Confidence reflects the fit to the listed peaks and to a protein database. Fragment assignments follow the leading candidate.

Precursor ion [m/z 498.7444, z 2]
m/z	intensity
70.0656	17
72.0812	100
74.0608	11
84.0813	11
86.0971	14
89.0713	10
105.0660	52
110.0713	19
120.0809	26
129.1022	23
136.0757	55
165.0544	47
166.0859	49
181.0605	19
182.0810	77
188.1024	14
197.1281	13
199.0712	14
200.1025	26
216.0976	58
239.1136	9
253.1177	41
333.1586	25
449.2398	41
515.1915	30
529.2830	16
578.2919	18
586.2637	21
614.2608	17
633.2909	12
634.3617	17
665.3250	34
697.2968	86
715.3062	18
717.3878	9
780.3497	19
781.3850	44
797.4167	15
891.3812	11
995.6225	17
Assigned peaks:
| m/z | ion |
|---|---|
| 72.0812 | imm(V) |
| 216.0976 | b2+ |
| 166.0859 | y1+ |
| 781.3850 | y7+ |
| 253.1177 | y2+ |
| 449.2398 | y4+ |
| 120.0809 | imm(F) |
| 333.1586 | int. M[Oxidation]GK |
| 70.0656 | imm(P) |
| 634.3617 | y6+ |
| 199.0712 | b2-NH3+ |
| 188.1024 | a2+ |
| 84.0813 | imm(K-NH3) |
| 717.3878 | y7-CH4SO+ |
Likeliest peptide: SQM[Oxidation]GKPVSF
Match probability: 99%
Modifications: oxidation on M3
Elemental formula: C43H69N11O14S
Monoisotopic mass: 995.4746 Da
Precursor mass error: -0.4 ppm
Intensity explained: 40%
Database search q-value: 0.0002
Protein: LHFPL tetraspan subfamily member 1 protein (LHFPL1, Q86WI0)
Position in protein: 36-44
Species: Homo sapiens
Precursor neutral mass: 995.474 Da

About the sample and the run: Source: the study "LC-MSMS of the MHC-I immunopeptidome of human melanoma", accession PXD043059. The sample was prepared from Homo sapiens. Recorded for this sample: extract: MHC class I immunoprecipitated peptides. Undigested sample; no protease applied. MS instrument: orbitrap.